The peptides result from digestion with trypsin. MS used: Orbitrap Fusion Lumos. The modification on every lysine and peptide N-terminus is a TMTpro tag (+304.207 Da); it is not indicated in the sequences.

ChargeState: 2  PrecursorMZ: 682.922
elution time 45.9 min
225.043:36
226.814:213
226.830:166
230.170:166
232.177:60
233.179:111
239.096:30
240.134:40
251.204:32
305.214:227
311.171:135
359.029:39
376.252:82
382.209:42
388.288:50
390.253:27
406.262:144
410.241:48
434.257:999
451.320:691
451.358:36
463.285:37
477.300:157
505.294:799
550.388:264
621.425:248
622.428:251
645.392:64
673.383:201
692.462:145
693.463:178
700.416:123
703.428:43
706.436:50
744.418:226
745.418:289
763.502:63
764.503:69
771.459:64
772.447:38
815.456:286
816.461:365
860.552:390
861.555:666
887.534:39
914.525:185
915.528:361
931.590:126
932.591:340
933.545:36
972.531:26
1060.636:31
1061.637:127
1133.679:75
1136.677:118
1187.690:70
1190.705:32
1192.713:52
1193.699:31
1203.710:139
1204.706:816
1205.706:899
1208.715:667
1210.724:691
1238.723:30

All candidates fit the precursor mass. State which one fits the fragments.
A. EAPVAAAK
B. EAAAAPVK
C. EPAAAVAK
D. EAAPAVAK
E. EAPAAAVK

E. Looking at matched b and y ions, we get 8 for A, 8 for B, 9 for C, 10 for D and 13 for E.

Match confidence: 99%
Fragment assignments: int(APA) = 240.134, cleaved tag = 305.214, int(APAA) = 311.171, a1 = 406.262, int(PAAAV) = 410.241, b1 = 434.257, y1 = 451.320, a2 = 477.300, b2 = 505.294, y2 = 550.388, y3 = 621.425, a4 = 645.392, b4 = 673.383, y4 = 692.462, b5 = 744.418, y5 = 763.502, b6 = 815.456, y6 = 860.552, b7 = 914.525, y7 = 931.590